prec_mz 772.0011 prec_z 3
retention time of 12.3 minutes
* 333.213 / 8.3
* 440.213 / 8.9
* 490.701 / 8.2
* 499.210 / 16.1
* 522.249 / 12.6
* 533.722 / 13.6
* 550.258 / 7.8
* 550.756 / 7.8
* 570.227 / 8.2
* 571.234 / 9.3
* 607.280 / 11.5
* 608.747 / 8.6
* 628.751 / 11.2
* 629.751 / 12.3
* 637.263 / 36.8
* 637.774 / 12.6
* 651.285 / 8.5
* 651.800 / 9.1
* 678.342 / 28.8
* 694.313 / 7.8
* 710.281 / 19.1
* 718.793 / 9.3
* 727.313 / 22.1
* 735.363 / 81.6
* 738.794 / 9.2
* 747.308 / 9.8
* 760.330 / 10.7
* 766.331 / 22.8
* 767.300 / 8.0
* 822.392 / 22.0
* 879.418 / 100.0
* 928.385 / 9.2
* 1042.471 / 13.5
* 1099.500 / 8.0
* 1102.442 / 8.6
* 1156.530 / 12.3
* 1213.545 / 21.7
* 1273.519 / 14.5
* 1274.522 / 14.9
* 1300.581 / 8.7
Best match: HSSGGGSRGGSSSGGGYGSGGGGSSSVK
Estimated confidence: 0.90
Alternative assignments: none found
Modifications: none
Calculated monoisotopic mass: 2312.9966 Da
Backbone bonds with an ion: 13 of 27
Species: Homo sapiens
Observed mass: 2312.981 Da
Order not fixed by the main ion series: H1-S7, R8-G9, G10-S11, G21-S25, S26-K28
Explained peaks: y3 +SVK = 333.213 | y8 = 678.342 | y9 +G = 735.363 | y10 +S = 822.392 | y11 +G = 879.418 | y11++ = 440.213 | y12 +Y = 1042.471 | y13 +G = 1099.500 | y13++ = 550.258 | y14 +G = 1156.530 | y15 +G = 1213.545 | y15++ = 607.280 | y16 +S = 1300.581 | y17++ +S = 694.313 | y19++ +GS = 766.331 | b7 = 570.227 | b12-NH3++ = 499.210 | b14-NH3++ = 571.234 | y13++ isotope = 550.756

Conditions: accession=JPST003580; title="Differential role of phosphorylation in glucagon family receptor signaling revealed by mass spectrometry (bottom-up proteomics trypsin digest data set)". Source species: Homo sapiens. Sample details: strain: FreeStyle 293-F; material: cells; treatment: glucagon (1-29); dose: 1 µM; time: 10 min. Enzyme used for proteolysis: trypsin.